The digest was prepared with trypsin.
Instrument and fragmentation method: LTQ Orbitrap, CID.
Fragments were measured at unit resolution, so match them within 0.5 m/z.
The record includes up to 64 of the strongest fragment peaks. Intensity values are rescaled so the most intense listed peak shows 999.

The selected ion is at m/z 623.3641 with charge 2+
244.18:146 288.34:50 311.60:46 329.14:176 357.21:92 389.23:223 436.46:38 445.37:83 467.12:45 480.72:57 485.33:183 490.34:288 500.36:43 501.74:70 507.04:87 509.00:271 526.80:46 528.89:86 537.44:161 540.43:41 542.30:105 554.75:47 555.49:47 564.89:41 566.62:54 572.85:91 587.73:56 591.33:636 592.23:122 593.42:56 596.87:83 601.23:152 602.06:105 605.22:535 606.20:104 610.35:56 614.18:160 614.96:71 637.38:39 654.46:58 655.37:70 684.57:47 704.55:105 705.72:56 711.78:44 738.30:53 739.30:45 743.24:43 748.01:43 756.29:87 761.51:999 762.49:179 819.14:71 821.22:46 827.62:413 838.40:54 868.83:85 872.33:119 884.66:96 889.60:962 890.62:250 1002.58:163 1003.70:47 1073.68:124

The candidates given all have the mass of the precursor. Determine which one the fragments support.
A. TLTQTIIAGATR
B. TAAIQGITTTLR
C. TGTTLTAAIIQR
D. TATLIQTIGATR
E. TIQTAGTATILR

Best fit: B
Matched ions (b and y): 1 for A, 19 for B, 2 for C, 4 for D and 2 for E.

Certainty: 99%
What each peak is: 244.18 (b(3)), 288.34 (y(2)), 357.21 (b(4)), 389.23 (y(3)), 445.37 (y(8)++), 485.33 (b(5)), 490.34 (y(4)), 537.44 (y(10)++), 542.30 (b(6)), 572.85 (y(11)++), 591.33 (y(5)), 592.23 (y(5) 13C), 637.38 (b(7)-H2O), 655.37 (b(7)), 704.55 (y(6)), 705.72 (y(6) 13C), 761.51 (y(7)), 762.49 (y(7) 13C), 889.60 (y(8)), 890.62 (y(8) 13C), 1002.58 (y(9)), 1003.70 (y(9) 13C), 1073.68 (y(10))